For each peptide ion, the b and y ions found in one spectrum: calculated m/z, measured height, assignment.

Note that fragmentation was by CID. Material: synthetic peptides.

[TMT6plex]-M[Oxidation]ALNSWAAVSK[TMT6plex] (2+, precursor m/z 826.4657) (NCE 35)
376.276;44.9% y(1)
377.206;22.5% b(1)
445.768;3.4% y(6)++
448.243;15.7% b(2)
463.308;100.0% y(2)
546.306;5.6% y(8)++
561.327;18.0% b(3)
562.376;50.6% y(3)
602.848;4.5% y(9)++
633.413;66.3% y(4)
638.367;2.2% y(10)++
675.370;20.2% b(4)
704.450;83.2% y(5)
762.402;22.5% b(5)
890.530;43.8% y(6)
948.481;23.6% b(6)
977.562;48.3% y(7)
1019.518;32.6% b(7)
1090.555;32.6% b(8)
1091.605;75.3% y(8)
1189.624;46.1% b(9)
1204.689;27.0% y(9)
1275.726;39.3% y(10)
1276.656;31.5% b(10)

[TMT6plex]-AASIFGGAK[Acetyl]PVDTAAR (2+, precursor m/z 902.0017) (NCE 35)
301.207;12.0% b(1)
372.244;16.0% b(2)
418.241;65.0% y(4)
459.276;39.0% b(3)
514.280;1.0% y(10)++
533.268;6.0% y(5)
542.791;2.0% y(11)++
572.361;38.0% b(4)
586.337;2.0% b(10)++
632.336;2.0% y(6)
719.429;41.0% b(5)
729.389;66.0% y(7)
743.909;1.0% b(13)++
776.450;21.0% b(6)
779.427;1.0% b(14)++
814.946;2.0% b(15)++
833.472;27.0% b(7)
904.509;9.0% b(8)
970.532;11.0% y(9)
1027.553;25.0% y(10)
1074.615;93.0% b(9)
1084.575;75.0% y(11)
1171.667;1.0% b(10)
1231.643;100.0% y(12)
1270.736;10.0% b(11)
1344.727;18.0% y(13)
1385.763;61.0% b(12)
1431.759;28.0% y(14)
1486.810;2.0% b(13)
1502.796;24.0% y(15)
1557.847;3.0% b(14)
1628.885;7.0% b(15)

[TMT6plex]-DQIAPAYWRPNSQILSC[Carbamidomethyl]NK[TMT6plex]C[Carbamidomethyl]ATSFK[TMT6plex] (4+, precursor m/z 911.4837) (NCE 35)
345.197;32.3% b(1)
376.276;20.6% y(1)
471.936;2.9% y(8)+++
473.256;38.2% b(2)
523.344;11.8% y(2)
586.340;44.1% b(3)
610.376;20.6% y(3)
629.679;5.9% y(12)+++
650.378;8.8% y(7)++
657.377;58.8% b(4)
665.859;29.4% b(9)++
701.376;5.9% y(14)+++
707.400;8.8% y(8)++
711.424;26.5% y(4)
714.385;2.9% b(10)++
754.430;5.9% b(5)
771.407;8.8% b(11)++
782.461;23.5% y(5)
787.415;17.7% y(9)++
814.923;5.9% b(12)++
823.775;8.8% y(17)+++
825.467;20.6% b(6)
830.931;20.6% y(10)++
878.952;47.1% b(13)++
885.802;11.8% y(18)+++
887.473;26.5% y(11)++
901.148;11.8% b(19)+++
935.494;14.7% b(14)++
940.156;8.8% y(19)+++
942.492;23.5% y(6)
944.015;23.5% y(12)++
954.491;35.3% b(20)+++
963.835;5.9% y(20)+++
978.170;29.4% b(21)+++
988.530;23.5% b(7)
992.036;17.7% b(15)++
996.186;55.9% y(21)+++
1008.045;8.8% y(13)++
1011.853;32.3% b(22)+++
1019.865;67.6% y(22)+++
1035.552;14.7% b(16)++
1040.864;23.5% b(23)+++
1051.561;17.7% y(14)++
1057.560;55.9% y(23)+++
1089.886;29.4% b(24)+++
1100.246;76.5% y(24)+++
1108.582;8.8% y(15)++
1115.568;5.9% b(17)++
1157.108;100.0% y(16)++
1172.589;17.7% b(18)++
1174.609;11.8% b(8)
1299.750;2.9% y(7)
1328.199;5.9% y(18)++
1330.711;2.9% b(9)
1351.218;2.9% b(19)++
1409.730;2.9% y(19)++
1493.775;17.7% y(21)++
1529.294;2.9% y(22)++
1573.823;5.9% y(9)
1628.838;5.9% b(12)
1660.855;2.9% y(10)

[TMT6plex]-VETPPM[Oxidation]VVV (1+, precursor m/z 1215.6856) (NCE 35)
458.281;22.0% b(2)
559.329;51.0% b(3)
560.311;5.0% y(5)
656.382;3.0% b(4)
657.364;68.0% y(6)
753.434;1.0% b(5)
758.412;13.0% y(7)
887.454;4.0% y(8)
900.470;18.0% b(6)
999.538;47.0% b(7)
1098.607;100.0% b(8)

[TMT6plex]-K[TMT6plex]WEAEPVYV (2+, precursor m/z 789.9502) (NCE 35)
281.150;4.0% y(2)
477.271;9.0% y(4)
487.297;4.0% b(4)++
551.818;43.0% b(5)++
587.428;4.0% b(1)
600.345;32.0% b(6)++
649.879;100.0% b(7)++
731.411;82.0% b(8)++
773.507;1.0% b(2)
902.550;3.0% b(3)
973.587;4.0% b(4)
992.472;2.0% y(8)
1102.630;32.0% b(5)
1298.751;4.0% b(7)

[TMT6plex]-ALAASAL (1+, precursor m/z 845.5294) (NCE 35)
301.207;21.0% b(1)
414.291;46.0% b(2)
485.328;73.0% b(3)
545.329;1.0% y(6)
556.366;88.0% b(4)
643.398;100.0% b(5)
714.435;97.0% b(6)

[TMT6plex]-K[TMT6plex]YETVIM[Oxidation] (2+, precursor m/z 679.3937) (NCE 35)
279.137;3.6% y(2)
490.794;12.5% b(4)++
540.329;58.9% b(5)++
587.428;3.6% b(1)
596.871;100.0% b(6)++
879.534;3.6% b(3)
980.582;3.6% b(4)
1079.650;8.9% b(5)
1192.734;5.4% b(6)

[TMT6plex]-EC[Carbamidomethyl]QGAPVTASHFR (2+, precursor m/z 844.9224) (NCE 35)
322.187;6.0% y(2)
359.213;24.0% b(1)
459.246;6.0% y(3)
519.243;20.0% b(2)
546.278;16.0% y(4)
617.315;14.0% y(5)
647.302;25.0% b(3)
665.820;2.0% y(12)++
684.332;7.0% b(11)++
704.323;32.0% b(4)
718.363;22.0% y(6)
757.867;3.0% b(12)++
775.361;100.0% b(5)
817.432;13.0% y(7)
872.413;4.0% b(6)
914.484;88.0% y(8)
971.482;24.0% b(7)
985.521;16.0% y(9)
1042.543;43.0% y(10)
1072.529;11.0% b(8)
1143.567;15.0% b(9)
1170.601;18.0% y(11)
1230.599;18.0% b(10)
1330.632;34.0% y(12)
1367.657;9.0% b(11)
1514.726;15.0% b(12)

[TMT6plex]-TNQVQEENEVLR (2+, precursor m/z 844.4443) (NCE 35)
288.203;7.0% y(2)
331.218;23.0% b(1)
387.271;40.0% y(3)
444.725;3.0% y(7)++
445.261;28.0% b(2)
516.314;11.0% y(4)
573.319;100.0% b(3)
630.357;98.0% y(5)
672.388;100.0% b(4)
679.339;1.0% y(11)++
759.400;82.0% y(6)
800.446;84.0% b(5)
888.442;37.0% y(7)
929.489;86.0% b(6)
1016.501;67.0% y(8)
1058.532;85.0% b(7)
1115.569;56.0% y(9)
1172.574;16.0% b(8)
1243.628;19.0% y(10)
1301.617;59.0% b(9)
1357.671;48.0% y(11)
1400.686;35.0% b(10)
1513.770;48.0% b(11)

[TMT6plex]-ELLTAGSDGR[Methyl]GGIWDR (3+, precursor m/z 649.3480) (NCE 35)
359.213;4.0% b(1)
465.749;100.0% y(8)++
472.297;5.0% b(2)
476.225;1.0% y(3)
566.778;3.0% y(10)++
585.381;9.0% b(3)
589.309;1.0% y(4)
595.289;1.0% y(11)++
622.346;7.0% b(10)++
630.808;11.0% y(12)++
679.367;3.0% b(12)++
681.331;4.0% y(13)++
686.429;6.0% b(4)
703.352;9.0% y(6)
735.909;5.0% b(13)++
737.873;5.0% y(14)++
757.466;11.0% b(5)
794.416;7.0% y(15)++
814.487;5.0% b(6)
828.949;5.0% b(14)++
873.469;1.0% y(7)
886.462;92.0% b(15)++
901.519;2.0% b(7)
930.490;1.0% y(8)
1016.546;36.0% b(8)
1073.568;1.0% b(9)